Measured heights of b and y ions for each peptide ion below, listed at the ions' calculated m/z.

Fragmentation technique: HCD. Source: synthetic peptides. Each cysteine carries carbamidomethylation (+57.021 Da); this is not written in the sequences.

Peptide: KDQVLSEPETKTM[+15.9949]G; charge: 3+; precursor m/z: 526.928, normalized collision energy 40
223.075 <15.00> y2
244.129 <31.01> b2
324.122 <39.99> y3
336.190 <5.00> b6(2+)
372.188 <32.01> b3
390.184 <100.00> y7(2+)
452.217 <31.01> y4
471.256 <83.01> b4
553.265 <70.02> y5
564.283 <1.00> b10(2+)
584.340 <29.00> b5
668.327 <3.00> y12(2+)
671.372 <14.00> b6
682.308 <35.01> y6
779.360 <48.00> y7
800.415 <13.00> b7

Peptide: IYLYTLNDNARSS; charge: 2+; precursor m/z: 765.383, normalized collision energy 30
277.155 <100.00> b2
349.183 <4.00> y3
390.239 <28.00> b3
420.220 <4.00> y4
534.263 <16.00> y5
649.290 <10.00> y6
763.333 <38.99> y7
876.417 <33.01> y8
977.465 <64.01> y9
1140.528 <58.01> y10
1253.612 <37.01> y11
1416.675 <5.00> y12

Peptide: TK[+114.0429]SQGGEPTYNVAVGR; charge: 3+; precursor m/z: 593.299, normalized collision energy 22
232.140 <7.00> y2
308.182 <1.00> y6(2+)
331.209 <7.00> y3
344.193 <8.00> b2
389.714 <5.00> y7(2+)
401.688 <8.00> b7(2+)
402.246 <33.01> y4
450.215 <3.00> b8(2+)
488.764 <100.00> y9(2+)
500.738 <7.00> b9(2+)
501.314 <12.00> y5
582.270 <7.00> b10(2+)
615.357 <31.01> y6
639.291 <10.00> b11(2+)
673.326 <6.00> b6
674.336 <2.00> y13(2+)
688.826 <11.00> b12(2+)
717.852 <3.00> y14(2+)
724.344 <4.00> b13(2+)
778.421 <14.00> y7
802.369 <54.98> b7
879.468 <7.00> y8
976.521 <18.99> y9
1000.469 <7.00> b9
1163.533 <2.00> b10

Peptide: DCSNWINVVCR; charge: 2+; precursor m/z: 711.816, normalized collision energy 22
175.119 <10.00> y1
276.065 <36.01> b2
335.150 <36.01> y2
363.097 <8.00> b3
434.218 <54.00> y3
477.140 <15.00> b4
533.286 <20.00> y4
574.287 <6.00> y9(2+)
647.329 <100.00> y5
654.303 <3.00> y10(2+)
663.219 <52.00> b5
760.413 <85.99> y6
776.303 <25.00> b6
890.346 <7.00> b7
946.493 <41.99> y7
989.415 <22.00> b8
1060.536 <20.00> y8
1088.483 <9.00> b9
1147.568 <41.99> y9

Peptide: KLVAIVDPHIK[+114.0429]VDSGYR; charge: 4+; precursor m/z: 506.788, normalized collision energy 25
175.119 <2.00> y1
241.622 <4.00> y4(2+)
242.186 <3.00> b2
299.135 <2.00> y5(2+)
312.726 <2.00> b6(2+)
338.182 <3.00> y2
341.255 <6.00> b3
348.669 <2.00> y6(2+)
395.204 <18.01> y3
396.876 <1.00> y9(3+)
412.292 <26.00> b4
429.226 <100.00> y10(3+)
443.606 <3.00> b11(3+)
467.569 <1.00> y11(3+)
469.738 <4.00> y7(2+)
476.629 <3.00> b12(3+)
482.236 <43.99> y4
487.295 <2.00> b9(2+)
514.972 <10.00> b13(3+)
525.376 <42.99> b5
526.280 <7.00> y8(2+)
538.286 <4.00> y13(3+)
543.982 <1.00> b14(3+)
594.810 <11.00> y9(2+)
594.988 <2.00> y15(3+)
597.263 <36.01> y5
617.344 <1.00> b16(3+)
624.444 <6.00> b6
643.336 <68.99> y10(2+)
664.906 <3.00> b11(2+)
696.331 <9.00> y6
700.849 <22.00> y11(2+)
714.440 <2.00> b12(2+)
739.471 <73.00> b7
750.384 <23.00> y12(2+)
771.954 <1.00> b13(2+)
806.926 <5.00> y13(2+)
842.444 <8.00> y14(2+)
938.469 <2.00> y7
1051.553 <1.00> y8

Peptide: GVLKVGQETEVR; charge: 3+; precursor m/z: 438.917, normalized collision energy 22
157.097 <15.00> b2
175.119 <1.00> y1
252.642 <1.00> y4(2+)
274.187 <5.00> y2
403.230 <4.00> y3
459.238 <1.00> y8(2+)
504.278 <8.00> y4
523.285 <14.00> y9(2+)
570.817 <11.00> b11(2+)
579.828 <100.00> y10(2+)
633.320 <6.00> y5
682.425 <2.00> b7
811.467 <1.00> b8
818.400 <4.00> y7
917.469 <7.00> y8

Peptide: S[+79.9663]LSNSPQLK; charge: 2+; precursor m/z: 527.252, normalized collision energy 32
147.113 <70.02> y1
260.197 <46.00> y2
281.090 <18.01> b2
368.122 <4.00> b3
388.255 <9.00> y3
485.308 <100.00> y4
572.340 <70.02> y5
686.383 <47.00> y6
773.415 <87.99> y7
886.499 <1.00> y8

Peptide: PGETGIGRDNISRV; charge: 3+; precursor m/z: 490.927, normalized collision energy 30
155.081 <10.00> b2
284.124 <7.00> b3
361.219 <2.00> y3
385.172 <1.00> b4
442.217 <1.00> b9(2+)
458.752 <5.00> y8(2+)
515.294 <2.00> y9(2+)
543.804 <15.00> y10(2+)
588.346 <3.00> y5
594.328 <26.00> y11(2+)
658.849 <23.00> y12(2+)
687.360 <100.00> y13(2+)

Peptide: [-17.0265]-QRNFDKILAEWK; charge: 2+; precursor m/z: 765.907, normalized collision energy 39
147.113 <30.00> y1
268.140 <18.01> b2
333.192 <43.99> y2
382.183 <8.00> b3
443.233 <7.00> b7(2+)
462.235 <6.00> y3
499.775 <5.00> b8(2+)
529.252 <8.00> b4
533.272 <7.00> y4
644.279 <100.00> b5
646.356 <4.00> y5
772.374 <34.01> b6
885.458 <12.00> b7
887.535 <2.00> y7
998.542 <9.00> b8
1002.562 <2.00> y8
1069.579 <9.00> b9
1198.621 <20.00> b10

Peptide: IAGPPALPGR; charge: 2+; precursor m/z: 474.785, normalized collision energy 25
185.128 <18.01> b2
242.150 <7.00> b3
305.687 <9.00> y6(2+)
329.193 <17.00> y3
339.203 <3.00> b4
354.214 <100.00> y7(2+)
382.724 <45.00> y8(2+)
418.243 <6.00> y9(2+)
436.255 <5.00> b5
442.277 <6.00> y4
507.293 <3.00> b6
513.314 <8.00> y5
610.367 <75.00> y6
620.377 <4.00> b7
707.420 <10.00> y7
764.441 <43.99> y8
835.478 <20.00> y9

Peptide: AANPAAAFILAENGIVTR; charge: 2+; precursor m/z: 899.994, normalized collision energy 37
143.081 <14.00> b2
175.119 <30.00> y1
257.124 <24.00> b3
276.167 <10.00> y2
354.177 <28.00> b4
375.235 <17.00> y3
425.214 <18.99> b5
496.251 <18.01> b6
545.341 <12.00> y5
567.289 <9.00> b7
652.372 <4.00> y12(2+)
659.383 <39.99> y6
714.357 <8.00> b8
788.426 <32.01> y7
827.441 <5.00> b9
859.463 <71.00> y8
972.547 <100.00> y9
1085.631 <68.99> y10
1232.700 <87.01> y11
1303.737 <75.00> y12
1374.774 <49.00> y13
1445.811 <15.00> y14
1542.864 <23.00> y15

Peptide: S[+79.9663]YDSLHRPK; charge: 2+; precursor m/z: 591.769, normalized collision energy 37
147.113 <9.00> y1
244.166 <45.00> y2
269.166 <15.00> y4(2+)
325.708 <7.00> y5(2+)
331.069 <2.00> b2
369.224 <28.00> y6(2+)
400.267 <52.00> y3
426.738 <24.00> y7(2+)
446.096 <2.00> b3
508.270 <13.00> y8(2+)
533.128 <2.00> b4
537.326 <100.00> y4
650.410 <36.01> y5
737.442 <98.00> y6
852.469 <52.00> y7
939.372 <2.00> b7
1015.532 <4.00> y8

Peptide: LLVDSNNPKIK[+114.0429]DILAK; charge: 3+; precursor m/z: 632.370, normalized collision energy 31
147.113 <4.00> y1
218.150 <6.00> y2
227.175 <24.00> b2
326.244 <1.00> b3
331.234 <3.00> y3
444.318 <4.00> y4
559.345 <2.00> y5
570.361 <3.00> y9(2+)
627.382 <2.00> y10(2+)
684.404 <3.00> y11(2+)
726.396 <2.00> b12(2+)
727.920 <15.00> y12(2+)
785.433 <42.99> y13(2+)
801.483 <3.00> y6
834.968 <100.00> y14(2+)
891.510 <17.00> y15(2+)
914.567 <1.00> y7
1139.715 <5.00> y9
1451.785 <1.00> b12

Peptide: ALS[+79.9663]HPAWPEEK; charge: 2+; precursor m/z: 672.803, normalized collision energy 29
147.113 <17.00> y1
276.155 <28.00> y2
489.186 <8.00> b4
497.243 <18.99> y8(2+)
502.251 <74.02> y4
580.742 <7.00> y9(2+)
657.276 <10.00> b6
688.330 <14.00> y5
843.355 <11.00> b7
856.420 <100.00> y7